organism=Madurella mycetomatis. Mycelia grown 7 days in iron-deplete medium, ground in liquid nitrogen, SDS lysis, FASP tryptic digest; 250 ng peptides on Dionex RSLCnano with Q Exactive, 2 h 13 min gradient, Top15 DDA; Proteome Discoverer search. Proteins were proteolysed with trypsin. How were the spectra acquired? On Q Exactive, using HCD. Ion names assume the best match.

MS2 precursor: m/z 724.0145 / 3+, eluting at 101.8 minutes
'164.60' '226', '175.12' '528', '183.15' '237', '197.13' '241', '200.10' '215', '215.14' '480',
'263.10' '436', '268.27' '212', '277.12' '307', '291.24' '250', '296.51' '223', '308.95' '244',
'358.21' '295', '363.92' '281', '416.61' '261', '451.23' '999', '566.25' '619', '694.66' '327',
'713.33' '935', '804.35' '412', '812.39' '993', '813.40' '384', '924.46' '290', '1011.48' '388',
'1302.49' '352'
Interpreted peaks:
| m/z | ion |
|---|---|
| 175.12 | y1 +R |
| 451.23 | y3 +FE |
| 566.25 | y4 +D |
| 713.33 | y5 +F |
| 812.39 | y6 +V |
| 1011.48 | y8 +AQ |
| 215.14 | a2 |
| 200.10 | int. AQ |
| 263.10 | int. FD |
| 277.12 | int. FE |
| 358.21 | int. PLF |
Putative peptide: EISPLFEDDIAQVFDFER, probability 90%
Theoretical neutral mass: 2169.0266 Da
Error: -2.3 ppm
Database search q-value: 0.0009
Organism: Madurella mycetomatis